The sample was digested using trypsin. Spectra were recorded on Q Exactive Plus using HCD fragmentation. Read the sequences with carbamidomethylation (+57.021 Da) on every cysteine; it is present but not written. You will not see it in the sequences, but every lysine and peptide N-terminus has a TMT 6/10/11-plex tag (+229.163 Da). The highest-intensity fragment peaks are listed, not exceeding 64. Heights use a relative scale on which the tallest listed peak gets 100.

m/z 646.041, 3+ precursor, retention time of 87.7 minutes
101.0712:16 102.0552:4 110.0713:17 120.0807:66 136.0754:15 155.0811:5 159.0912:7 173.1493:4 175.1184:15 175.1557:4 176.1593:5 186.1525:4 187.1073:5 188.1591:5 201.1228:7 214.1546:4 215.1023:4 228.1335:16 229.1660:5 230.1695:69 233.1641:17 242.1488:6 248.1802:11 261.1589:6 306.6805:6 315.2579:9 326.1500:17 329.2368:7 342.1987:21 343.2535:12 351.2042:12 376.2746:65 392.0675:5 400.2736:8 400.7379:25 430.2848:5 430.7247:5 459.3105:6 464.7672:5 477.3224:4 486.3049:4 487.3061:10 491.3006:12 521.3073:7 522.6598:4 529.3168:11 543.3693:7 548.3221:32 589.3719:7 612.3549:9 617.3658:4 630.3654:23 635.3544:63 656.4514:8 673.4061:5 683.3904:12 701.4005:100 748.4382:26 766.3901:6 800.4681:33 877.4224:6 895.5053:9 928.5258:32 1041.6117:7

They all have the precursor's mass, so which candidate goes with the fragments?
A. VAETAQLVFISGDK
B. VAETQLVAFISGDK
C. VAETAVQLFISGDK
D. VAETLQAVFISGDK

C, namely VAETAVQLFISGDK. b and y ions matched in the spectrum: 12 for A, 11 for B, 14 for C and 11 for D.

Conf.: 99%
Fragment ions:
| m/z | ion |
|---|---|
| 101.07 | immonium Q |
| 102.06 | immonium E |
| 120.08 | immonium F |
| 201.12 | internal-IS |
| 214.15 | internal-QL-CO |
| 228.13 | internal-VQ |
| 230.17 | intact tag |
| 233.16 | internal-LF-CO |
| 242.15 | internal-QL |
| 261.16 | internal-LF |
| 329.24 | b1 |
| 376.27 | y1 |
| 400.27 | b2 |
| 491.30 | y2 |
| 529.32 | b3 |
| 548.32 | y3 |
| 612.35 | b4-H2O |
| 630.37 | b4 |
| 635.35 | y4 |
| 673.41 | a5 |
| 683.39 | b5-H2O |
| 701.40 | b5 |
| 748.44 | y5 |
| 800.47 | b6 |
| 895.51 | y6 |
| 928.53 | b7 |
| 1041.61 | b8 |